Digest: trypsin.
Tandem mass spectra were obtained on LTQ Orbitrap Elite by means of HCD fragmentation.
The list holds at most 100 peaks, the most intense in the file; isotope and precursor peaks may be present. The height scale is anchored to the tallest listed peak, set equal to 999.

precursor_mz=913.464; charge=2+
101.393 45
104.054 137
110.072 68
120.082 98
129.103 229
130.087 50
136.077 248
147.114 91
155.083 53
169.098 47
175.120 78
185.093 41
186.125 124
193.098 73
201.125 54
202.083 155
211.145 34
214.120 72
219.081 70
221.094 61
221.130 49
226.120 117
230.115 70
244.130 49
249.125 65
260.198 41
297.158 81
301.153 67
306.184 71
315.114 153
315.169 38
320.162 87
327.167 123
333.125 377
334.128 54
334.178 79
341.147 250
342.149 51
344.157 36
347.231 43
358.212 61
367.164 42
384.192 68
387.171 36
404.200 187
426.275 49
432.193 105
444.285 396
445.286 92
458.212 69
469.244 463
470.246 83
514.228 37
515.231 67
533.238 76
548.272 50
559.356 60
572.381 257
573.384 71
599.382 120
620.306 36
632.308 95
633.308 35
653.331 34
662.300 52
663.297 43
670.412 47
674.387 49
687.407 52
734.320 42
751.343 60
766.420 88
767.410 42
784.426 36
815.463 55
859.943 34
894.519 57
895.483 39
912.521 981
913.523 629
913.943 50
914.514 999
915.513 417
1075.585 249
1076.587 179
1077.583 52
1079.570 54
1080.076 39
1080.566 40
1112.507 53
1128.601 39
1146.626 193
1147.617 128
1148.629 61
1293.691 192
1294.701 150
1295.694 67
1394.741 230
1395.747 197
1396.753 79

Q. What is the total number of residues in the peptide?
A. The peptide is 17 residues long.

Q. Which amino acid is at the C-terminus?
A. Lysine, K.

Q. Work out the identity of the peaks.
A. y1 147.114, y2 260.198, y3 347.231, y4 444.285, y5 572.381, y6 687.407, y8 815.463, y10 1075.585, y11 1146.626, y12 1293.691, y13 1394.741, b2 219.081, b3 333.125, b4 432.193, b5 533.238, b7 751.343, y1-H2O 129.103, y1-NH3 130.087, y4-H2O 426.275, y11-H2O 1128.601, b3-H2O 315.114, b5-H2O 515.231, b6-H2O 662.300, b7-NH3 734.320, a4 404.200, int PG 155.083, int PS 185.093, int NV-CO 186.125, int VT 201.125, int SN 202.083, int NV 214.120, int TF-CO 221.130, int PGA 226.120, int DK 244.130, int TF 249.125, int NVT-H2O 297.158, int SNV 301.153, int NVT 315.169, int TFA 320.162, int PGAD 341.147, int PGADK 469.244, immonium M 104.054, immonium F 120.082, immonium Y 136.077, b3 13C 334.128, int PGAD 13C 342.149, y4 13C 445.286, int PGADK 13C 470.246, y5 13C 573.384, b6-H2O 13C 663.297, y10 13C 1076.587, y10 13C2 1077.583, y12 13C 1294.701, y12 13C2 1295.694, y13 13C 1395.747, y13 13C2 1396.753

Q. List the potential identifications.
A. MSNVTFAYPGADKPSLK
Certainty: confident

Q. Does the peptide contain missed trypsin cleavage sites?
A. Missed sites: 0.

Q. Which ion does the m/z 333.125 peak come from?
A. mz=333.125; ion=b3; description=the first 3 residues (MSN), charge 1+

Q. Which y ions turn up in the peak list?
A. y1, y2, y3, y4, y5, y6, y8, y10, y11, y12 and y13.

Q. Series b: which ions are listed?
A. b2, b3, b4, b5 and b7.